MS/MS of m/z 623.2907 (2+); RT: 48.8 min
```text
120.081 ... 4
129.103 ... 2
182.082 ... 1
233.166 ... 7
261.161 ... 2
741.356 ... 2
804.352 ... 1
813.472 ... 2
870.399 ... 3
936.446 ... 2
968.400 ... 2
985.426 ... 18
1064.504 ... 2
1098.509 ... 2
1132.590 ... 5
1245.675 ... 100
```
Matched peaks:
| m/z | ion |
|---|---|
| 182.082 | y1 |
| 741.356 | y6 |
| 870.399 | y7 |
| 985.426 | y8 |
| 1098.509 | y9 |
| 261.161 | b2 |
| 936.446 | b8 |
| 1064.504 | b9 |
| 968.400 | y8-NH3 |
| 233.166 | a2 |
| 120.081 | immonium F |
Candidate peptides:
1. FLDESRSTQY (0.99)
Calculated mass: 1244.5673 Da
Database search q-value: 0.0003
Protein match: RuvB-like 2 (RUVBL2, Q9Y230)
Position in protein: 433-442
Species: Homo sapiens
Measured neutral mass: 1244.567 Da
Order not fixed by the main ion series: S5-T8

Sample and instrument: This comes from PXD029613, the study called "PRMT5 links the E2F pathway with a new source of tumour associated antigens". Taxonomy: Homo sapiens. The sample: strain: HCT116; material: colon cancer cells. No protease was added before measurement. Source instrument: Orbitrap Fusion Lumos.